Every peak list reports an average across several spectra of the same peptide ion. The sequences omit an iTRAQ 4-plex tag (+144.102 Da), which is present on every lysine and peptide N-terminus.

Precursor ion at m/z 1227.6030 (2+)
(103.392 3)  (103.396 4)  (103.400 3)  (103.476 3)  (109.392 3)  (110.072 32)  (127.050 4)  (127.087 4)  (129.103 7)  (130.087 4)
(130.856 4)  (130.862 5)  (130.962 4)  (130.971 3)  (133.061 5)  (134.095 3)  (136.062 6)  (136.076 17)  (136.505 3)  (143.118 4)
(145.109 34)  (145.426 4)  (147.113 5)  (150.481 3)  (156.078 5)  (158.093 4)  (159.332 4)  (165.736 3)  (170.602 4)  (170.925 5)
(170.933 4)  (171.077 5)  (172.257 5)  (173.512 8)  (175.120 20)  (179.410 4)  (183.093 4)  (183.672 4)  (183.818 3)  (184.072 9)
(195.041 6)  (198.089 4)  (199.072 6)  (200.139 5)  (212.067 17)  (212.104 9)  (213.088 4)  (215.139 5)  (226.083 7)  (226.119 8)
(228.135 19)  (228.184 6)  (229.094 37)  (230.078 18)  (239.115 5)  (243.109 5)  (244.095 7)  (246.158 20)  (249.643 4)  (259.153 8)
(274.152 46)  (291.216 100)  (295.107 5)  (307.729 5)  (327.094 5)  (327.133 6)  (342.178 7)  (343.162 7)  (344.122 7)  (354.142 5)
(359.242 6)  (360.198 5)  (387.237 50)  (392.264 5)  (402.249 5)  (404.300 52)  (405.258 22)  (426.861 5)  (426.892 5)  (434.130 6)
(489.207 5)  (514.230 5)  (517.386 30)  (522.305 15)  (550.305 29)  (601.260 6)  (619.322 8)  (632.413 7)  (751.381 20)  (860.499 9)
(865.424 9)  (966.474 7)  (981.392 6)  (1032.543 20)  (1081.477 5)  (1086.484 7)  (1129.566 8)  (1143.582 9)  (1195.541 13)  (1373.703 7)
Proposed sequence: EIYSNNSENVQGDNNDIIK - almost certain
PTMs: only the fixed ones | Theoretical neutral mass: 2453.1914 Da | Cleavages seen: 13 of 18 | Stretches of unproven order: S4-N5, S7-E8, V10-Q11, G12-D13
Annotation: 291.22 [y1] | 404.30 [y2] | 387.24 [b2] | 274.15 [b1] | 229.09 [internal NN] | 145.11 [whole tag] | 517.39 [y3] | 550.31 [b3] | 751.38 [b5] | 246.16 [a1] | 1032.54 [y8] | 228.14 [internal VQ] | 230.08 [internal DN] | 136.08 [Imm-Y] | 522.31 [a3] | 1195.54 [b9] | 860.50 [y6] | 865.42 [b6] | 1143.58 [y9-17] | 619.32 [b4-18] | 343.16 [internal ENV] | 226.08 [internal EN-18] | 632.41 [y4] | 342.18 [internal NVQ] | 344.12 [internal DNN] | 1373.70 [y11] | 244.10 [internal EN] | 359.24 [a2] | 200.14 [internal VQ-28]

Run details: Sample source (organism): Plasmodium falciparum. How were the ions fragmented? By HCD.